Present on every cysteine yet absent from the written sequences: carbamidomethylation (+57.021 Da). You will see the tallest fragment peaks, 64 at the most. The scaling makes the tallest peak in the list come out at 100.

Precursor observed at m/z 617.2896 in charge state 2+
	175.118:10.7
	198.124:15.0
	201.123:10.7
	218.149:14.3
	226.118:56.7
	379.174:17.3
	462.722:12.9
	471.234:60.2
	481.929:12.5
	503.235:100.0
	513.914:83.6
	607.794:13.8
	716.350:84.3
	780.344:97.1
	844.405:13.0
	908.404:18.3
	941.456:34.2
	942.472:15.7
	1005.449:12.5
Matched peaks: y1 at 175.118; y3 at 379.174; y7 at 780.344; y8 at 908.404; y9 at 1005.449; y9^2 at 503.235; y7-CH4SO at 716.350; y8-CH4SO at 844.405; y9-CH4SO at 941.456; y9-CH4SO^2 at 471.234; a2 at 201.123
Proposed peptide: IDPQGACIGM(ox)R - 0.99
Mods: oxidation on M10
Elemental formula: C49H84N16O17S2
Theoretical neutral mass: 1232.5642 Da
Precursor error: +0.4 ppm
Intensity explained: 67%
Protein match: Transcription termination/antitermination protein NusA (nusA, Q9HV54)
Location: 247-257

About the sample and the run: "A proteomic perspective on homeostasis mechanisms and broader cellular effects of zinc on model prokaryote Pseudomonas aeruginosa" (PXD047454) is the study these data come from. Source organism: Pseudomonas aeruginosa PAO1. Conditions of this sample: material: cells; medium: M9 minimal medium; time: 16 h (mid-log phase). Digested with trypsin. For these measurements the instrument was Q Exactive.